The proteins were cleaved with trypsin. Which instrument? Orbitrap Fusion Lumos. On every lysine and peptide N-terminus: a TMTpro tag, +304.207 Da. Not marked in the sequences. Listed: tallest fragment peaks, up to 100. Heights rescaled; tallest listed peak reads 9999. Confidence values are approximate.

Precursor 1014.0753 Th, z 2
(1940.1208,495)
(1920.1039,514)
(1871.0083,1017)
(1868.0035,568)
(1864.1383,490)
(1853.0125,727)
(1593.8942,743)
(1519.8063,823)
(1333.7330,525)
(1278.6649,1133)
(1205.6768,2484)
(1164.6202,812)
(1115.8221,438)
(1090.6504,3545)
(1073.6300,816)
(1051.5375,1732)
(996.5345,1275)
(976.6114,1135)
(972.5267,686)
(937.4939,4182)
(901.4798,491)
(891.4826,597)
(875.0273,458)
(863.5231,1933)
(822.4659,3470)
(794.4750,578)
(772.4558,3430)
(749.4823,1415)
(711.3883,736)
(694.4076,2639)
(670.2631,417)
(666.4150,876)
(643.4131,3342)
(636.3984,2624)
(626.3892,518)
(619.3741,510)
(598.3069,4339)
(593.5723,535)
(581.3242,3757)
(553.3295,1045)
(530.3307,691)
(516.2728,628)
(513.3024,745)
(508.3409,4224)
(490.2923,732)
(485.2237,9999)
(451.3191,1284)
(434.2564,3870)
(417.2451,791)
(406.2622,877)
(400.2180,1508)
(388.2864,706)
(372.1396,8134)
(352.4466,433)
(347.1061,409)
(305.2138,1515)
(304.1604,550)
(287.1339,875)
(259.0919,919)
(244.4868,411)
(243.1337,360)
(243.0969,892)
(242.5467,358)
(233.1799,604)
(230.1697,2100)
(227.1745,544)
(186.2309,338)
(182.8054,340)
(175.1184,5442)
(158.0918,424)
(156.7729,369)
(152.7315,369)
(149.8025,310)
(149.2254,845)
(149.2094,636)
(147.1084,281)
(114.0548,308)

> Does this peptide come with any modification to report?
Reportable modification: yes; deamidation on N5.

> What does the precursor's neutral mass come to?
Mass (neutral) 2026.136 Da, computed as (m/z − 1.00728) × 2.

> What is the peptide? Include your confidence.
EFLQN[Deamidated]NLNLQGK (prob. 99%)

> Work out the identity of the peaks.
* 451.3191 = y(1)
* 508.3409 = y(2)
* 636.3984 = y(3)
* 749.4823 = y(4)
* 863.5231 = y(5)
* 976.6114 = y(6)
* 1090.6504 = y(7)
* 1205.6768 = y(8)
* 1333.7330 = y(9)
* 1593.8942 = y(11)
* 434.2564 = b(1)
* 581.3242 = b(2)
* 694.4076 = b(3)
* 822.4659 = b(4)
* 937.4939 = b(5)
* 1051.5375 = b(6)
* 1164.6202 = b(7)
* 1278.6649 = b(8)
* 1519.8063 = b(10)
* 619.3741 = y(3)-NH3
* 1073.6300 = y(7)-NH3
* 406.2622 = a(1)
* 553.3295 = a(2)
* 666.4150 = a(3)
* 794.4750 = a(4)
* 305.2138 = cleaved tag

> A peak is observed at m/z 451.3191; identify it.
You are looking at y(1) at m/z 451.3191, which corresponds to the last residue (K), charge 1+.